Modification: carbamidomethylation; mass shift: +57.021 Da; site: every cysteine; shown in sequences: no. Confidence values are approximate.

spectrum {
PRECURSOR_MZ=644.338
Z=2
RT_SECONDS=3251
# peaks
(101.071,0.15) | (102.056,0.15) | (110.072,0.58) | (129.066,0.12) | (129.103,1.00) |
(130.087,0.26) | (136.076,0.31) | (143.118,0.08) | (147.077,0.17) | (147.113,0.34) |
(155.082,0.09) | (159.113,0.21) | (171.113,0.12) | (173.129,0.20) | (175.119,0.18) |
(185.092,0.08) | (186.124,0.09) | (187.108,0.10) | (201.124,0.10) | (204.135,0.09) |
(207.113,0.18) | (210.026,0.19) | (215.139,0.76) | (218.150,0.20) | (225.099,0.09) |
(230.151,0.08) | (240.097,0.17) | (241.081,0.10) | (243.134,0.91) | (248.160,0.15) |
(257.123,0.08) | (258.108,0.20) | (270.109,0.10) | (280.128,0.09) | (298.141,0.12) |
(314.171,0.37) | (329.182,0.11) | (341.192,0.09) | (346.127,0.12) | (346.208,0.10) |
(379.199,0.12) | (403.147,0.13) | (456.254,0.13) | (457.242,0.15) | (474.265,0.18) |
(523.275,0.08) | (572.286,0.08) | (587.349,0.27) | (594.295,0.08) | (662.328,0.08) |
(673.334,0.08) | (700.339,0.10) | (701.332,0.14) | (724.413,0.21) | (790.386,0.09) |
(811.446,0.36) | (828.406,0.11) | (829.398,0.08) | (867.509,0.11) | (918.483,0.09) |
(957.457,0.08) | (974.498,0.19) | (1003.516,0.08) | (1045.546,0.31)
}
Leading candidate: IEAYSHLQQAK, 99%
Modified residues: none | Chemical formula: C57H90N16O18 | Calculated monoisotopic mass: 1286.6619 Da | Explained intensity: 64% | Backbone bonds with an ion: 9 of 10 | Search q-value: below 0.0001 | From protein: Bifunctional protein GlmU (glmU, Q7WE21) | Location: 310-320 | Species: Bordetella bronchiseptica | Observed mass: 1286.661 Da
Peaks accounted for: 147.113: y1 | 218.150: y2 | 346.208: y3 | 474.265: y4 | 587.349: y5 | 724.413: y6 | 811.446: y7 | 974.498: y8 | 1045.546: y9 | 523.275: y9++ | 243.134: b2 | 314.171: b3 | 701.332: b6 | 129.103: y1-H2O | 130.087: y1-NH3 | 201.124: y2-NH3 | 329.182: y3-NH3 | 456.254: y4-H2O | 457.242: y4-NH3 | 215.139: a2 | 673.334: a6 | 225.099: int(SH) | 257.123: int(QQ) | 101.071: imm(Q) | 102.056: imm(E) | 110.072: imm(H) | 136.076: imm(Y)

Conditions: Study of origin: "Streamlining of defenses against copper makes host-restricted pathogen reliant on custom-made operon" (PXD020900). Organism: Bordetella bronchiseptica. Conditions of this sample: material: cells; medium: Stainer-Scholte medium. The peptides come from proteins digested with trypsin. Source instrument: Q Exactive.